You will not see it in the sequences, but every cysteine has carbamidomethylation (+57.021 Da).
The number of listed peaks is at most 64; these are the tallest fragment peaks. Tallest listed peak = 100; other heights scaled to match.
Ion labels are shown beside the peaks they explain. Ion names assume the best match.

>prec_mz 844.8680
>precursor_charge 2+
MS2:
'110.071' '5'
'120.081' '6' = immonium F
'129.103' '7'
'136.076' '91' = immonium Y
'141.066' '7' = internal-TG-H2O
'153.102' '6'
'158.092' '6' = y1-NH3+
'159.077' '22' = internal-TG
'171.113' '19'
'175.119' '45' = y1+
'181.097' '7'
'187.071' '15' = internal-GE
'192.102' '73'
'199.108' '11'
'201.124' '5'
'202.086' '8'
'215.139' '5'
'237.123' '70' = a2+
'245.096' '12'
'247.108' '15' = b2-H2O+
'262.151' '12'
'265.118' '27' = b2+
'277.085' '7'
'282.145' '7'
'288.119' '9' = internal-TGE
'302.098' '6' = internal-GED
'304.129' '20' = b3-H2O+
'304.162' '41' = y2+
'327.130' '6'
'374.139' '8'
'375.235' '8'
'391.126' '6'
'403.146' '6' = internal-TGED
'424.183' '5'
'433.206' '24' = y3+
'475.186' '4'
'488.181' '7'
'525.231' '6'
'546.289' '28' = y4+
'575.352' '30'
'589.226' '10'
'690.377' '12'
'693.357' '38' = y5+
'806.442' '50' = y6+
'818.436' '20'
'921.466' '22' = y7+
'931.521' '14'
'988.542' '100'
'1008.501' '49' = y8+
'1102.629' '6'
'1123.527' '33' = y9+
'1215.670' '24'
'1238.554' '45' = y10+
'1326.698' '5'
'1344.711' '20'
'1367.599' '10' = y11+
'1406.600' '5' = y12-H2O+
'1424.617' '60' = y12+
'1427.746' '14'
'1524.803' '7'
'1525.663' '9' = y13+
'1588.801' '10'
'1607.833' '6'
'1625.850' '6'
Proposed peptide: YTGEDDSDLFLEER - very high
Molecular formula: C72H105N17O30 | Theoretical neutral mass: 1687.7213 Da | Bonds covered: 13 of 13 | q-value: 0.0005 | Protein's organism: Spodoptera frugiperda | Cleavage: one end was not made by the enzyme | Order not fixed by the main ion series: none

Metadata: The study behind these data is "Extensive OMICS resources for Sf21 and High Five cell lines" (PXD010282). Species listed for the study: Spodoptera frugiperda and Trichoplusia ni. The digest was prepared with trypsin. The software merged each recognised isotope cluster into one peak at charge 1.